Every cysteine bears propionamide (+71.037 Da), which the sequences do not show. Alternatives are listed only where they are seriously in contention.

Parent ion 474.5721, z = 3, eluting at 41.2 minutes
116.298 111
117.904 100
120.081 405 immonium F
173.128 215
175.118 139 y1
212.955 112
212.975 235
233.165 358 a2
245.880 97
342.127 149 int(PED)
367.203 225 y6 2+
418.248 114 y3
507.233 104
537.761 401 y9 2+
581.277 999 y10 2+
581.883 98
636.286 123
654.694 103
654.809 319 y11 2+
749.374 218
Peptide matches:
1. IFSPEDISDSRR (prob. 99%)
PTMs: none
Mass error: -0.1 ppm
Matched intensity: 67%
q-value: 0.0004
Neutral mass: 1420.694 Da
Order not fixed by the main ion series: P4-D6, I7-D9, S10-R11

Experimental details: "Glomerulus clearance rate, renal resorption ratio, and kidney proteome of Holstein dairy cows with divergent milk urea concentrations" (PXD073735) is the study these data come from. Organism(s): Bos taurus. Experimental condition: strain: German Holstein; material: kidney cortex and medulla; medium: total mixed ration, 15% crude protein. For digestion, trypsin was used. Spectra were acquired on Q Exactive HF.